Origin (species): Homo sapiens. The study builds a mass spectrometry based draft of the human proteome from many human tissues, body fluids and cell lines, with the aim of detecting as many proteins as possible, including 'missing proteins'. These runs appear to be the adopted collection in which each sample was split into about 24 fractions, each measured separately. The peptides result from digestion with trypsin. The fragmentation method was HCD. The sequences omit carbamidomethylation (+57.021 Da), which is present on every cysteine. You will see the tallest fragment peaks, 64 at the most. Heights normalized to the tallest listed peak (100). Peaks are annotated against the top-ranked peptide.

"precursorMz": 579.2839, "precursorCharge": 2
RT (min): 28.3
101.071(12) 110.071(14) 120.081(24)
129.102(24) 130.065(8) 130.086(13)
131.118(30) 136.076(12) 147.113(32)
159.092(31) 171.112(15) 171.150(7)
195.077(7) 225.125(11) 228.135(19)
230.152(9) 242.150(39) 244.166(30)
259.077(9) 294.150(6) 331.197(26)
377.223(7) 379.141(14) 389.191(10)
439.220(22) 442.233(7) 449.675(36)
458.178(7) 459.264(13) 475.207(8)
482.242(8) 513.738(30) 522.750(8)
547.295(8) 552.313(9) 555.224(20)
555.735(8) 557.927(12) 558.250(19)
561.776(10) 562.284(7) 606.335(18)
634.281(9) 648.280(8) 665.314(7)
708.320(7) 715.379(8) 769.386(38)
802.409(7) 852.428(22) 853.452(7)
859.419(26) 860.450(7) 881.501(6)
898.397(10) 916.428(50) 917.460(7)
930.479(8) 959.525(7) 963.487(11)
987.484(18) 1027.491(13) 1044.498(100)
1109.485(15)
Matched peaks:
m/z 1044.50: y8
m/z 916.43: y7
m/z 242.15: b2
m/z 769.39: y6
m/z 147.11: y1
m/z 513.74: y8-H2O++
m/z 244.17: y2
m/z 331.20: y3
m/z 129.10: y1-H2O
m/z 120.08: imm F
m/z 852.43: y7-CH4SO
m/z 606.34: y5
m/z 459.26: y4
m/z 130.09: y1-NH3
m/z 101.07: imm Q
m/z 136.08: imm Y
m/z 225.13: b2-NH3
m/z 898.40: y7-H2O
m/z 389.19: b3
m/z 522.75: y8++
m/z 458.18: internal-M[Oxidation]YF
m/z 442.23: y4-NH3
Ranking:
* LQM[Oxidation]YFQSPK, 99%
Elemental formula: C53H80N12O15S | Calculated monoisotopic mass: 1156.5587 Da | Mass error: -4.7 ppm | Intensity explained: 51% | Cleavages seen: 8 of 8 | Source protein: Protein mono-ADP-ribosyltransferase PARP14 (PARP14, Q460N5) | Species: Homo sapiens | Precursor neutral mass: 1156.553 Da | Order taken from the database: none